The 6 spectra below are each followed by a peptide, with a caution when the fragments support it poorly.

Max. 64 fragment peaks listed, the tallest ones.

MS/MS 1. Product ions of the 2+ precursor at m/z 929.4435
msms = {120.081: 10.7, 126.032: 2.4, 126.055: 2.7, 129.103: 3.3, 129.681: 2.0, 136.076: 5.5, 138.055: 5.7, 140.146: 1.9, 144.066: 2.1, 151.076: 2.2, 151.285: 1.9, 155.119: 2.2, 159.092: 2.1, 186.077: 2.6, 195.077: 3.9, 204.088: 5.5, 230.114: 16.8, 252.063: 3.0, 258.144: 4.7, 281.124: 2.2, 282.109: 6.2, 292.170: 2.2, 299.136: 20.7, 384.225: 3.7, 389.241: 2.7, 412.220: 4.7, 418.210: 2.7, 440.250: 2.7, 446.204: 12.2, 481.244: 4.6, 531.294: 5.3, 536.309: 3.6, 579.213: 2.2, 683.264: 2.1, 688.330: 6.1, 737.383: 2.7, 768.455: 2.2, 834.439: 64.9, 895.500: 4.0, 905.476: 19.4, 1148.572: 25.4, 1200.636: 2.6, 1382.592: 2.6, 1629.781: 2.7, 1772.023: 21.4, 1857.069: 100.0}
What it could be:
1. TQS(ph)LSIGWAPSNFLEK, likely, 80%
2. TQSLS(ph)IGWAPSNFLEK, long shot, 15%
The peaks do not settle the modification site.
Interpreted peaks (best match): 120.081 is F immonium | 129.103 is y1-H2O | 159.092 is W immonium | 230.114 is b2 | 258.144 is y2-H2O | 299.136 is b3-H3PO4 | 389.241 is y3 | 412.220 is b4-H3PO4 | 446.204 is int PSNF | 536.309 is y4 | 688.330 is int PSNFLE | 737.383 is y6 | 834.439 is y7 | 905.476 is y8 | 1148.572 is y10

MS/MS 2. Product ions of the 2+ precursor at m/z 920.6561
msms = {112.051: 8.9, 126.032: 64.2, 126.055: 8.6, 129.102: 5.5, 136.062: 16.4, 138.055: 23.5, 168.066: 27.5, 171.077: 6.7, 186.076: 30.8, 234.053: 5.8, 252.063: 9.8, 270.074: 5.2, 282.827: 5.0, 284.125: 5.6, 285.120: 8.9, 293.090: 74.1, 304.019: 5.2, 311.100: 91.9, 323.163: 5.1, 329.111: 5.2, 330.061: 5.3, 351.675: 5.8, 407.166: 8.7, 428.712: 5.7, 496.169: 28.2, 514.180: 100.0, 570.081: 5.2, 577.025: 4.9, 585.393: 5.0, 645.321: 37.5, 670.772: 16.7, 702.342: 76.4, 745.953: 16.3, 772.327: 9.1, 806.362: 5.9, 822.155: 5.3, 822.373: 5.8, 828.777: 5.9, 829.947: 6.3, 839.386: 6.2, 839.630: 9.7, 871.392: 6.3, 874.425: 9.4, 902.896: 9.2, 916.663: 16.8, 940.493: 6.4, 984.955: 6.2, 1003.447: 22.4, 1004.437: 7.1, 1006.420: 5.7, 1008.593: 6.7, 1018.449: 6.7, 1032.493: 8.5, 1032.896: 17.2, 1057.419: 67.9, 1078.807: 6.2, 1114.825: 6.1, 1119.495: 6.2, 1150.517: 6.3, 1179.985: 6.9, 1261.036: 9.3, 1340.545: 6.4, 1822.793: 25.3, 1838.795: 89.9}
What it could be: unknown

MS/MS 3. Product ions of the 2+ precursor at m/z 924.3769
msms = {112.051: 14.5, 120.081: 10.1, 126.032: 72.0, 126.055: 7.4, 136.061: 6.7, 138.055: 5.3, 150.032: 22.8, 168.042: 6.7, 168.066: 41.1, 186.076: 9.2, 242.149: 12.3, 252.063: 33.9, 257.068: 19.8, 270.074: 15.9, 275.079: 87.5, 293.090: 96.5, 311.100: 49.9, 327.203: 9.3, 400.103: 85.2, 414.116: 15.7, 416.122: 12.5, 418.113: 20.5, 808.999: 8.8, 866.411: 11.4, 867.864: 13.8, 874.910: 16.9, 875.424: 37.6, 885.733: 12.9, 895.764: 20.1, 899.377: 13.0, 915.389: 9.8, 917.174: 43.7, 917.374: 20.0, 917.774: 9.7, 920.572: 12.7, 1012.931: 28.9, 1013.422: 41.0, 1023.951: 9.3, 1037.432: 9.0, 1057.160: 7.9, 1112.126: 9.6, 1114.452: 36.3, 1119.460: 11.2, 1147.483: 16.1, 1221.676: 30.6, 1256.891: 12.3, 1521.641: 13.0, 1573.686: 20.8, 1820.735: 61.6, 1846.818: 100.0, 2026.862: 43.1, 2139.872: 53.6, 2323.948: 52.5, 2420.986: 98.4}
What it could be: none found

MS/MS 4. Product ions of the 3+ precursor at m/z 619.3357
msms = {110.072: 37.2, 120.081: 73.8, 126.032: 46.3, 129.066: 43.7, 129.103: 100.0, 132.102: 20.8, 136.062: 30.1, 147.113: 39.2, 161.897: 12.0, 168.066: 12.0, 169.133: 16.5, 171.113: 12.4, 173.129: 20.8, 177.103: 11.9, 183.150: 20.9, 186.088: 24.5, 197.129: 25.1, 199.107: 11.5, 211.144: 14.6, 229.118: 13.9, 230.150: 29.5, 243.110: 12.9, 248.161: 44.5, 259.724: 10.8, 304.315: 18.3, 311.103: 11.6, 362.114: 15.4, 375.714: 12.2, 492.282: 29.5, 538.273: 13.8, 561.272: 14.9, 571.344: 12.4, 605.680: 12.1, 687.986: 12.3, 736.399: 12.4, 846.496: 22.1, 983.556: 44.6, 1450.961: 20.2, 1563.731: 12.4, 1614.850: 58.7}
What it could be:
1. GALGQGFEIHKEDLLTK, very likely, 90%
Elemental formula: C83H134N22O26
Precursor mass error: +0.7 ppm
Explained intensity: 59%
Interpreted peaks: 110.072 is H immonium | 120.081 is F immonium | 129.066 is b2 | 129.103 is y1-H2O | 147.113 is y1 | 171.113 is int LG | 186.088 is int GQ | 229.118 is int DL | 230.150 is y2-H2O | 243.110 is int GQG | 248.161 is y2 | 492.282 is y8²⁺ | 571.344 is y5-H2O | 846.496 is y7 | 983.556 is y8 | 1614.850 is y14

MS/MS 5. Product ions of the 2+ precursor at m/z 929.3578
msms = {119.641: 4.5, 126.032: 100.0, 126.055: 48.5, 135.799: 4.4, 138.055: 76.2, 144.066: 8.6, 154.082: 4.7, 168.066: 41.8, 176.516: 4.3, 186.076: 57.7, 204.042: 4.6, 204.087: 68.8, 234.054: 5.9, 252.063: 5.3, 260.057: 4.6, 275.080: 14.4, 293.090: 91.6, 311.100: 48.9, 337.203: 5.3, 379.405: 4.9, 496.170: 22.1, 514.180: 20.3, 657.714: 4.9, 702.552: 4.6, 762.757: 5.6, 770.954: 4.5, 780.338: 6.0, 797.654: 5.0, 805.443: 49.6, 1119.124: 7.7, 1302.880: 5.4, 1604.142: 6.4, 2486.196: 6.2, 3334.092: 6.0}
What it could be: unidentified

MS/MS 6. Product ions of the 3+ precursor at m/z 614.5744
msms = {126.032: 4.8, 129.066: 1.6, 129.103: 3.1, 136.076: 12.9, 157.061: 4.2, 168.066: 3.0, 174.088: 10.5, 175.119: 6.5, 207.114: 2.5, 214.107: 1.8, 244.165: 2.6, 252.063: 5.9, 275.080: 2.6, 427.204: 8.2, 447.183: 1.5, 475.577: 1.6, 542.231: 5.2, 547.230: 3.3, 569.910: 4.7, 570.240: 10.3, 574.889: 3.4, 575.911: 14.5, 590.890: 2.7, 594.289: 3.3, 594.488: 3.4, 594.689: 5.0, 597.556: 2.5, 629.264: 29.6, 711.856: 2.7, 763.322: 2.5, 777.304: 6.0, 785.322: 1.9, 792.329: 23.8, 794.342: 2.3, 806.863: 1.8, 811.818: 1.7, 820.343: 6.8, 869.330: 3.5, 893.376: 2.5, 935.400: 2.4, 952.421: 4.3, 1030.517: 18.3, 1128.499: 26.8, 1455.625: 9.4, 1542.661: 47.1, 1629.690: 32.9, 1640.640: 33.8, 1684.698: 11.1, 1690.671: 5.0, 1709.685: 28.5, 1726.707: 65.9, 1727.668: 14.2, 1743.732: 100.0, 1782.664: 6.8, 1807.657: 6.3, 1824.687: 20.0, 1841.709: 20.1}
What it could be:
1. NSSSRYS(ph)STYSDHDR, long shot, 35%
2. NSSSRYSS(ph)TYSDHDR, long shot, 25%
3. NSSS(ph)RYSSTYSDHDR, long shot, 25%
The peaks do not settle the modification site.
Interpreted peaks (best match): 136.076 is Y immonium | 174.088 is a2 | 175.119 is y1 | 214.107 is y3²⁺ | 427.204 is y3 | 542.231 is y4 | 629.264 is y5 | 777.304 is y12²⁺ | 785.322 is b14-H3PO4²⁺ | 792.329 is y6 | 811.818 is y13-H2O²⁺ | 893.376 is y7 | 952.421 is b9-H3PO4 | 1455.625 is y12-H3PO4 | 1542.661 is y13-H3PO4 | 1629.690 is y14-H3PO4 | 1640.640 is y13 | 1727.668 is y14 | 1841.709 is parent

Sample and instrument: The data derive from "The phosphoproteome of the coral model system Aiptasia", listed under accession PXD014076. The sample is from Exaiptasia diaphana. Phosphoproteomics of the sea anemone Aiptasia comparing aposymbiotic (symbiont-free) and symbiotic anemones. The sample: material: whole anemones; extract: TiO2 phosphopeptide enrichment after high pH fractionation. The proteins underwent trypsin digestion. Peaks come from MaxQuant's processed lists, in which most multiply charged fragments are given as 1+.